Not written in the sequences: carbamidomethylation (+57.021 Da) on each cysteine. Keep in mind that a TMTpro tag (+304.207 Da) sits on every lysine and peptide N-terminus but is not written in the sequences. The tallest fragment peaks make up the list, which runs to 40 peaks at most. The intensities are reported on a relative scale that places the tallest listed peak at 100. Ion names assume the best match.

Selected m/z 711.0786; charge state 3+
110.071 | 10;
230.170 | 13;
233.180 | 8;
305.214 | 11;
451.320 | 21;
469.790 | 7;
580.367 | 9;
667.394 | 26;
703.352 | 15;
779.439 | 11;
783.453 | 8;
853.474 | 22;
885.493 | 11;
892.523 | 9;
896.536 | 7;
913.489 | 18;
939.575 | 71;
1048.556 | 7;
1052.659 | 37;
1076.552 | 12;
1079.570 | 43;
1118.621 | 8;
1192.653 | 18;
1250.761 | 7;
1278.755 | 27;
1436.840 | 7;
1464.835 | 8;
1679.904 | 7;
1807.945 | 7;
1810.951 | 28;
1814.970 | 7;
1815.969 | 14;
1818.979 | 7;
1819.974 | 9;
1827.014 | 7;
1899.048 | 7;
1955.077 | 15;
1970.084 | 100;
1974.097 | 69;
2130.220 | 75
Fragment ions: 305.214 (intact tag) | 451.320 (y1) | 580.367 (y2) | 667.394 (y3) | 853.474 (y4) | 939.575 (b3) | 1052.659 (b4) | 1079.570 (y6) | 1192.653 (y7) | 1250.761 (a6) | 1278.755 (b6) | 1436.840 (a7) | 1464.835 (b7)
Top candidate: SKDLPEWSEK - 0.99
Molecular formula: C78[13C]21H158N16[15N]6O28
Calculated monoisotopic mass: 2130.2143 Da
Error: -0.1 ppm
Backbone bonds with an ion: 6 of 9
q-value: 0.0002
Stretches of unproven order: S1-D3, P5-E6

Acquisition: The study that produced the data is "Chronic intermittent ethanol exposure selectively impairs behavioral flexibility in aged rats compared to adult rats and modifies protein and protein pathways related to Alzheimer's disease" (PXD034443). Organism: Rattus norvegicus. Digest: trypsin. Note that the instrument was Q Exactive HF.